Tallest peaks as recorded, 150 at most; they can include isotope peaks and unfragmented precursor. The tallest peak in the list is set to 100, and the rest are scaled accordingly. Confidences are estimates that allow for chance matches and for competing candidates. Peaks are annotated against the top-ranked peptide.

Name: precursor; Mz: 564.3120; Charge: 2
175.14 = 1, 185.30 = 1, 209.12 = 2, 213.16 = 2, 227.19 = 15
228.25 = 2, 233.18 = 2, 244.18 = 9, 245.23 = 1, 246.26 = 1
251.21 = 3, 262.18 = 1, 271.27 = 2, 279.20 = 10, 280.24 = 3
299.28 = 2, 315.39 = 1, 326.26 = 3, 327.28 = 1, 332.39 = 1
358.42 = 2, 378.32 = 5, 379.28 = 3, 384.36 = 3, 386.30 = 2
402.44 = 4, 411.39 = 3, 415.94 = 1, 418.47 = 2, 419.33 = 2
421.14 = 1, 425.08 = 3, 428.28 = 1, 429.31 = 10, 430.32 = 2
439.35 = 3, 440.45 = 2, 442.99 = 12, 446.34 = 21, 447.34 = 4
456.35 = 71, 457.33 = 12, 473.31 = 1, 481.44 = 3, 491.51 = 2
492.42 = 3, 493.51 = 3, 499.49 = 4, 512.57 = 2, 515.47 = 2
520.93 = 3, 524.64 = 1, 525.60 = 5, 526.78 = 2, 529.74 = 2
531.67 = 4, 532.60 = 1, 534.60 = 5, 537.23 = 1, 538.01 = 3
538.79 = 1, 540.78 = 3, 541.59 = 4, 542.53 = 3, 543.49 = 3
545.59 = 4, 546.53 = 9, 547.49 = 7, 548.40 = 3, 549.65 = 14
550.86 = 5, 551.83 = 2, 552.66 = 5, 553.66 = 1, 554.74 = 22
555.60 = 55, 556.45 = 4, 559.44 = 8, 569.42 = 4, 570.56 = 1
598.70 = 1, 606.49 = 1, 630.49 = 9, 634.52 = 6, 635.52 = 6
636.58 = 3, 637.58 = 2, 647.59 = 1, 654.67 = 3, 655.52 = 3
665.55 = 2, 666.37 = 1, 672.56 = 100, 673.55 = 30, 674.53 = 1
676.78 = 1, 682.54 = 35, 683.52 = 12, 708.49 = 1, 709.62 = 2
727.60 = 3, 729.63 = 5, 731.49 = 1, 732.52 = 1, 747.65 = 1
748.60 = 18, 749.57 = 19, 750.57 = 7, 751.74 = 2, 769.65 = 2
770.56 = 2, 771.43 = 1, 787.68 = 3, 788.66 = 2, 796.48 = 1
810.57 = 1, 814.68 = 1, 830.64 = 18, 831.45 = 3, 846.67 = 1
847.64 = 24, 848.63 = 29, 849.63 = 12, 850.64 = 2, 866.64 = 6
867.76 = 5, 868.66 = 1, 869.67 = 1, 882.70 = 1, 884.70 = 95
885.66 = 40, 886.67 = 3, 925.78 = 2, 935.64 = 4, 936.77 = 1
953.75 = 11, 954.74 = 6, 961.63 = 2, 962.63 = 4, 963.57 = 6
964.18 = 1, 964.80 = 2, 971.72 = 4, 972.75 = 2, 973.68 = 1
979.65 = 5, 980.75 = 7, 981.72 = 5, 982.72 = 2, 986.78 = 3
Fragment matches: 672.56 y6, 884.70 y8, 456.35 b4, 555.60 parent-H2O 2+, 885.66 y8 M+1, 682.54 b6, 673.55 y6 M+1, 848.63 b8-H2O, 446.34 y4, 227.19 b2-NH3, 683.52 b6 M+1, 442.99 y8 2+, 457.33 b4 M+1, 953.75 b9, 429.31 y4-NH3, 244.18 b2, 559.44 y5, 954.74 b9 M+1, 569.42 b5, 935.64 b9-H2O, 447.34 y4 M+1, 439.35 b4-NH3, 665.55 b6-NH3, 770.56 y7-NH3, 430.32 y4-NH3 M+1, 771.43 y7-NH3 M+1, 936.77 b9-H2O M+1, 570.56 b5 M+1
Leading candidate: SRPDLLPSSR
Reliability: high
Precursor error: -0.0 ppm; Intensity explained: 57%; Cleavages seen: 5 of 9; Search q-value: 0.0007; Source protein: Glycosyltransferase (SELMODRAFT_144881, D8R9K4); Residues: 75-84; Measured neutral mass: 1126.609 Da; Residues the ladder does not order: S1-R2, P3-D4, P7-S9

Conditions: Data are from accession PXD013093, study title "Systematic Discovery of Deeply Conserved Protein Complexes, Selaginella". Sampled organism(s): Selaginella moellendorffii. The sample: run type: fraction series; material: green tissue; extract: native protein extract, size exclusion chromatography; fraction: SEC fraction 26. Peptides were generated by digestion with trypsin. Instrument: Orbitrap Fusion Lumos. Fragment tolerance: 0.5 m/z.